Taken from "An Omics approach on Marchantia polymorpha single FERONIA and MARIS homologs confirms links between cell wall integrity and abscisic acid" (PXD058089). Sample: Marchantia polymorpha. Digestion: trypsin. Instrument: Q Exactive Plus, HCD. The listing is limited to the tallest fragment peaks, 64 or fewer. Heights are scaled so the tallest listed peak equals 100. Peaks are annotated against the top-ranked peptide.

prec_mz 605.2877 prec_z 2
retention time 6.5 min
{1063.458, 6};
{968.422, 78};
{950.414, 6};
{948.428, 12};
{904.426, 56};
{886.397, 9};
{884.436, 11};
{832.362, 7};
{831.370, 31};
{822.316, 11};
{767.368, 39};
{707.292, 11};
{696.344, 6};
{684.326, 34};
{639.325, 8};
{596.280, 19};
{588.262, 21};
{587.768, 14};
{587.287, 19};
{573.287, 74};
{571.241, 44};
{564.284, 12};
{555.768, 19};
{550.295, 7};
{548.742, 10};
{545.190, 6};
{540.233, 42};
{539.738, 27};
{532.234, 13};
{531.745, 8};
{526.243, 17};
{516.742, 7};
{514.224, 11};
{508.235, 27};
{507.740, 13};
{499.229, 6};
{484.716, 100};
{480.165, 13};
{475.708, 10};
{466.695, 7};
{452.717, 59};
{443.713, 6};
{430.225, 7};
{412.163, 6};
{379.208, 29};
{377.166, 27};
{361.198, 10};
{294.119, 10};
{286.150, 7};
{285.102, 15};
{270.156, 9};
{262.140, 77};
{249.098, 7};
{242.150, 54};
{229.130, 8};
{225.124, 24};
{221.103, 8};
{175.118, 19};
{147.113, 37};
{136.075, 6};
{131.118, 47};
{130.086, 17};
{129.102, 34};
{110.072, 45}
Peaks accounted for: {"110.07": "H immonium", "129.10": "y1-H2O", "130.09": "y1-NH3", "147.11": "y1", "225.12": "b2-NH3", "242.15": "b2", "262.14": "y2", "285.10": "int HM(+15.99)", "361.20": "b3-H2O", "377.17": "y3", "379.21": "b3", "452.72": "y8-CH4SO++", "475.71": "y8-H2O++", "484.72": "y8++", "508.24": "b4-H2O", "514.22": "y4", "516.74": "y9-CH4SO++", "526.24": "b4", "532.23": "b9++", "539.74": "y9-H2O++", "540.23": "y9-NH3++", "548.74": "y9++", "571.24": "y5", "573.29": "precursor-CH4SO++", "596.28": "precursor-H2O++", "639.33": "b5", "684.33": "y6", "696.34": "b6", "767.37": "y7-CH4SO", "831.37": "y7", "884.44": "b8-CH4SO", "904.43": "y8-CH4SO", "948.43": "b8", "950.41": "y8-H2O", "968.42": "y8", "1063.46": "b9"}
What it could be: {"IQHM(+15.99)LGHDDK": "99%"}
Molecular formula: C50H80N16O17S | Precursor error: +0.0 ppm | Explained intensity: 78% | Backbone bonds with an ion: 9 of 9 | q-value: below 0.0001 | Species: Marchantia polymorpha